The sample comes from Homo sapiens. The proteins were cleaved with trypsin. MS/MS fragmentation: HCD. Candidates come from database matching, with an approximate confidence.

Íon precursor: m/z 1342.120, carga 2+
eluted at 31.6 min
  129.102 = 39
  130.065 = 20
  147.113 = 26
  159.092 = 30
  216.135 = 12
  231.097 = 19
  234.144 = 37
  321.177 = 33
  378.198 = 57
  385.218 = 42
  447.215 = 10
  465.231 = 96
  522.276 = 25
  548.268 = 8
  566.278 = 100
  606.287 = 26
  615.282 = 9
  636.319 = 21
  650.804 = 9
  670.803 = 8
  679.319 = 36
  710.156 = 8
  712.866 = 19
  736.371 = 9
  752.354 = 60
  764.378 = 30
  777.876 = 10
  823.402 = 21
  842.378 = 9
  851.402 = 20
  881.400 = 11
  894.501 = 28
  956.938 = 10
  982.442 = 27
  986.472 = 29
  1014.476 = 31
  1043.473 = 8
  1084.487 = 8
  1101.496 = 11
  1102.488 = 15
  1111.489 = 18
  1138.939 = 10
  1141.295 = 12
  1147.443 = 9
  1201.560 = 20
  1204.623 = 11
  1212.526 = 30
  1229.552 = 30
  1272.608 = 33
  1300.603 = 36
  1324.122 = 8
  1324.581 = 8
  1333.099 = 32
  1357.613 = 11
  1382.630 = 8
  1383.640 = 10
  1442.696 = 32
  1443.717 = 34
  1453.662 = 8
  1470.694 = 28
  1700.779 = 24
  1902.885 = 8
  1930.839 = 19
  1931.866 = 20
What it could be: {"RVEHNQSYSQAGITETEWTSGSSK via the M+1 peak": "fairly high"}
Molecular formula: C112H172N34O43; Theoretical neutral mass: 2681.2318 Da; Share of listed intensity explained: 77%; Cleavages seen: 21 of 23; Species: Homo sapiens
Peak assignments:
566.278 y6
465.231 y5
752.354 y7
378.198 y4
385.218 b3
129.102 y1-H2O
234.144 y2
1300.603 b11
679.319 b12 2+
321.177 y3
1272.608 a11
1333.099 precursor-NH3 2+
1014.476 b8
764.378 b6
1229.552 b10
1212.526 y11
159.092 immonium W
986.472 a8
1470.694 b13
982.442 y9
147.113 y1
522.276 b4
1700.779 b15
636.319 b5
851.402 b7
1201.560 a10
231.097 int. TE
1111.489 y10
216.135 y2-H2O
881.400 y8
1357.613 b12
1101.496 b9
1383.640 y13 M+1
447.215 y5-H2O
777.876 b14-NH3 2+
956.938 b17-H2O 2+
842.378 b15-NH3 2+
1382.630 y13
548.268 y6-H2O
1084.487 b9-NH3
670.803 b12-NH3 2+
1453.662 y14